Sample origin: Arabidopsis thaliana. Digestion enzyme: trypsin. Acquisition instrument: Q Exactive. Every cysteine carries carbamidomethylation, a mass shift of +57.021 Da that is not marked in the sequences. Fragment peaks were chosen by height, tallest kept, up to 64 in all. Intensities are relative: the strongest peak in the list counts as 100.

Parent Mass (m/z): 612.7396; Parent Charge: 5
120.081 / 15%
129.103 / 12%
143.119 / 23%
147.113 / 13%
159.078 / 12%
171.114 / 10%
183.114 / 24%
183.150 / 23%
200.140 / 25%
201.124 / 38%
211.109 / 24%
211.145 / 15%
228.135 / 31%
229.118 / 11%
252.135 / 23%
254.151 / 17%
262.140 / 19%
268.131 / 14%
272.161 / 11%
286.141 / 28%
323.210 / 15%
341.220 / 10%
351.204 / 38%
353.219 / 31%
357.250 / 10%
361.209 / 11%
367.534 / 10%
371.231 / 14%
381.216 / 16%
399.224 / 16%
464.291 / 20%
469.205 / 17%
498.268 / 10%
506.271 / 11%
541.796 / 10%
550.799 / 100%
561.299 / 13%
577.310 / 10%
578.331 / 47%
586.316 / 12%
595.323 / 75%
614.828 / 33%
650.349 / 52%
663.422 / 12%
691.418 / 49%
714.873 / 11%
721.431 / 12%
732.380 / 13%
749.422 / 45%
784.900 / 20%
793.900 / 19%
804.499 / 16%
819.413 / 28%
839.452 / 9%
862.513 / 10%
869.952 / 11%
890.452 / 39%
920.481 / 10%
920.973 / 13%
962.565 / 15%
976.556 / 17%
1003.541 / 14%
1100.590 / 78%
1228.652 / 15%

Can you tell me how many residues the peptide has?
31 residues long.

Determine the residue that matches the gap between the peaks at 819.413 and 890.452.
Peak-to-peak difference 71.039; matches alanine (A), residue mass 71.037.

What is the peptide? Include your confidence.
  EVGLPPGVLNILTGLGTEAGAPLASHPHVDK	0.99

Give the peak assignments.
147.113 = y(1), 262.140 = y(2), 361.209 = y(3), 498.268 = y(4), 595.323 = y(5), 732.380 = y(6), 819.413 = y(7), 890.452 = y(8), 1003.541 = y(9), 1100.590 = y(10), 550.799 = y(10)²⁺, 367.534 = y(10)³⁺, 586.316 = y(11)²⁺, 1228.652 = y(12), 614.828 = y(12)²⁺, 714.873 = y(14)²⁺, 793.900 = y(16)²⁺, 229.118 = b(2), 286.141 = b(3), 399.224 = b(4), 650.349 = b(7), 749.422 = b(8), 862.513 = b(9), 976.556 = b(10), 129.103 = y(1)-H2O, 577.310 = y(5)-H2O, 541.796 = y(10)-H2O²⁺, 784.900 = y(16)-H2O²⁺, 869.952 = y(18)-H2O²⁺, 920.481 = y(19)-H2O²⁺, 920.973 = y(19)-NH3²⁺, 211.109 = b(2)-H2O, 268.131 = b(3)-H2O, 381.216 = b(4)-H2O, 201.124 = a(2), 371.231 = a(4), 721.431 = a(8), 143.119 = int GL-CO, 159.078 = int TG, 171.114 = int GL, 183.150 = int LP-CO, 200.140 = int LN-CO, 211.145 = int LP, 228.135 = int LN, 252.135 = int PPG, 254.151 = int PGV, 272.161 = int LTG, 341.220 = int LNI, 351.204 = int PPGV, 353.219 = int APLA, 464.291 = int PPGVL, 506.271 = int PLASH, 578.331 = int PPGVLN

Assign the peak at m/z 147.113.
mz=147.113; ion=y(1); description=the last residue (K), charge 1+

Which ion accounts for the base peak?
At m/z 550.799: y(10)²⁺, corresponding to the last 10 residues (PLASHPHVDK), charge 2+.